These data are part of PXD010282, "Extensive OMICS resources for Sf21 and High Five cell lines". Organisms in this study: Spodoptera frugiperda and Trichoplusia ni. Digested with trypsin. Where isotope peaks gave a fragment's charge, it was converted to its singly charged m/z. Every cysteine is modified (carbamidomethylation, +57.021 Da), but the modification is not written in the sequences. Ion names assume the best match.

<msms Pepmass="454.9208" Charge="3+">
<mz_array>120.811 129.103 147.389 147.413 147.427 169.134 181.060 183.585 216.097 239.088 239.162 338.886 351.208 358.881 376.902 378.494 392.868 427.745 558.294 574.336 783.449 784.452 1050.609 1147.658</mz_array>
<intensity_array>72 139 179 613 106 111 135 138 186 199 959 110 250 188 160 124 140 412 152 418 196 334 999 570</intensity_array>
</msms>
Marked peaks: 558.294 (y5), 783.449 (y7 +PK), 427.745 (y8²⁺ +A), 1050.609 (y10 +PV), 1147.658 (y11 +P), 574.336 (y11²⁺), 216.097 (b2 +SQ)
Possible peptides:
1. SQPPVAPKPQGTR (confidence 90%)
Chemical formula: C59H99N19O18; Calculated monoisotopic mass: 1361.7415 Da; Intensity explained: 43%; Bond coverage: 5 of 12; Protein: Afadin isoform X1 (LOC113495058, A0A7E5VM85); Protein's organism: Trichoplusia ni; Observed mass: 1361.741 Da